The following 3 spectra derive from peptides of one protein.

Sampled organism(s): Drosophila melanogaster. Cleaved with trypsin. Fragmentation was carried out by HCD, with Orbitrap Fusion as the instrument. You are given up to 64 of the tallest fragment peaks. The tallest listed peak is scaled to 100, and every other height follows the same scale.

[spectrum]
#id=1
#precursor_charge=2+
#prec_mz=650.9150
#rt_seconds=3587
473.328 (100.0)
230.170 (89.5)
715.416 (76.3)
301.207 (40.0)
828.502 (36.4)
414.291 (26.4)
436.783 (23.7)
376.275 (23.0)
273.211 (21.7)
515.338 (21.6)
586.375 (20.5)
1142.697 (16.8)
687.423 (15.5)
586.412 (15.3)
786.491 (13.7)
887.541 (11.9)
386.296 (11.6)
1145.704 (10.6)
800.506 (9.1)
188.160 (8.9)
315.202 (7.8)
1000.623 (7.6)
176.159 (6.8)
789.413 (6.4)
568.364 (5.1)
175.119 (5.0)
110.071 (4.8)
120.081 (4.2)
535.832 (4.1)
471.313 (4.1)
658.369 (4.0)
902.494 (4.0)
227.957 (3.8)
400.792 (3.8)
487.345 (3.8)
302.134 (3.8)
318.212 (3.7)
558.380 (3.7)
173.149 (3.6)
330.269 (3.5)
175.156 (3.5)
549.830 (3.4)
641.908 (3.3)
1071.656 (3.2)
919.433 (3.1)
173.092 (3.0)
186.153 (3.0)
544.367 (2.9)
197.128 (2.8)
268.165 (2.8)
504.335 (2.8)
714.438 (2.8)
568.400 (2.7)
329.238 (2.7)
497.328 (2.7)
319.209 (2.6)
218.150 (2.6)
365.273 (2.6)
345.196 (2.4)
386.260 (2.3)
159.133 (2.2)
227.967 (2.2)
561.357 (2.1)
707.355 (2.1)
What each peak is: y1 at 376.275; y2 at 473.328; y3 at 586.412; y5 at 786.491; y6 at 887.541; y7 at 1000.623; b1 at 301.207; b2 at 414.291; b3 at 515.338; b4 at 586.375; b5 at 715.416; b6 at 828.502; y3-H2O at 568.400; b3-H2O at 497.328; b4-H2O at 568.364; a1 at 273.211; a2 at 386.296; a3 at 487.345; a4 at 558.380; a5 at 687.423; a6 at 800.506; precursor-H2O^2 at 641.908; int TA at 173.092; int TAE at 302.134; whole tag at 230.170
Top hit: [TMT6plex]-ALTAELPK[TMT6plex] (99%)

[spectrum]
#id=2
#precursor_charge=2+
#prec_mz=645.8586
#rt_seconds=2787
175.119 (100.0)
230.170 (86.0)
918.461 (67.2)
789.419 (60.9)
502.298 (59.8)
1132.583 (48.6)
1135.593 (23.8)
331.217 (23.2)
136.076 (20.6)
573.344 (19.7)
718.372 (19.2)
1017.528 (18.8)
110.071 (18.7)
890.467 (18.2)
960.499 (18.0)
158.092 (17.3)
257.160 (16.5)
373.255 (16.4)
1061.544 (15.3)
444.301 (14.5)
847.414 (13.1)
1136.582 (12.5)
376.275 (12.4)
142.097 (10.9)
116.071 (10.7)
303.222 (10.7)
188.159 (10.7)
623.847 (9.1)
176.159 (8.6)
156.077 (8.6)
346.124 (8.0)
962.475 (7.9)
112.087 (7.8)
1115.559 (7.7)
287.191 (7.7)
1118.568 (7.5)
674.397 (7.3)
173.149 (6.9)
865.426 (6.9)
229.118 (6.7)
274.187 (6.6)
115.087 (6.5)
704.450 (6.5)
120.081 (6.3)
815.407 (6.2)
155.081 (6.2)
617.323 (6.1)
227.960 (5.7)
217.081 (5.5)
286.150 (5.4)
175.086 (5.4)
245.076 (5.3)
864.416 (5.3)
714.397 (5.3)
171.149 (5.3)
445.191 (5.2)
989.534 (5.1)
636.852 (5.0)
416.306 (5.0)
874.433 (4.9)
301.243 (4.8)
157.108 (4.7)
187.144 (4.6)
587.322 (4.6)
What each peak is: y1 at 175.119; y2 at 274.187; y3 at 373.255; y4 at 502.298; y5 at 617.323; y6 at 718.372; y7 at 847.414; y8 at 960.499; b1 at 331.217; b2 at 444.301; b3 at 573.344; b4 at 674.397; b5 at 789.419; b6 at 918.461; b7 at 1017.528; y1-H2O at 157.108; y1-NH3 at 158.092; y2-NH3 at 257.160; a1 at 303.222; a2 at 416.306; a6 at 890.467; a7 at 989.534; precursor-H2O^2 at 636.852; int TD at 217.081; int EV at 229.118; int DE at 245.076; int ETD at 346.124; int TDEV at 445.191; imm R-NH3 at 112.087; whole tag at 230.170
Top hit: [TMT6plex]-TIETDEVVR (99%)

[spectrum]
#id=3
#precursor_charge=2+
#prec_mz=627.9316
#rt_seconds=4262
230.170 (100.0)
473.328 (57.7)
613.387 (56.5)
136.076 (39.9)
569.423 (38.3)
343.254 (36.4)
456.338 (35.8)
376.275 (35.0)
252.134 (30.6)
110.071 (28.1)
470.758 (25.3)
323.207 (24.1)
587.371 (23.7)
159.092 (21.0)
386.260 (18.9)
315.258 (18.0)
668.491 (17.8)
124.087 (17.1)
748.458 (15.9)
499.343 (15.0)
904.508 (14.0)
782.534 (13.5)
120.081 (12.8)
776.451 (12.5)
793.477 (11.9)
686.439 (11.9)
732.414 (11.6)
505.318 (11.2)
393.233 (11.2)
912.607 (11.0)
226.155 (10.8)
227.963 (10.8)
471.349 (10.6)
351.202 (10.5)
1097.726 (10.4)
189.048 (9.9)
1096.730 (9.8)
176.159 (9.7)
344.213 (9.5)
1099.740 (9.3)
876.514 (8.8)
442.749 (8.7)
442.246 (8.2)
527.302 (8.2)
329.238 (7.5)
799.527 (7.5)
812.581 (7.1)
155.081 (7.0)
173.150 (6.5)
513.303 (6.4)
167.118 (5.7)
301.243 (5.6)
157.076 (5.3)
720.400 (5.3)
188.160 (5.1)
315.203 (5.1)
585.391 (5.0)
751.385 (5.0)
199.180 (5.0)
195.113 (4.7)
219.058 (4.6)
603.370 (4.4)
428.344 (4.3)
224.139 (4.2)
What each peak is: y1 at 376.275; y2 at 473.328; y3 at 587.371; y4 at 686.439; y5 at 799.527; y6 at 912.607; b1 at 343.254; b2 at 456.338; b3 at 569.423; b4 at 668.491; b5 at 782.534; a1 at 315.258; a2 at 428.344; whole tag at 230.170
Top hit: [TMT6plex]-LLLVNPK[TMT6plex] (99%)

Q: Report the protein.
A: Ribosome biogenesis protein BOP1 homolog (CG5033, Q7K0Y1).

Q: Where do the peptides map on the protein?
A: ALTAELPK (133-140), TIETDEVVR (484-492), LLLVNPK (513-519).

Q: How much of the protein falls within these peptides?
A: Residues covered: 24; residues in the protein: 784; coverage: 3%.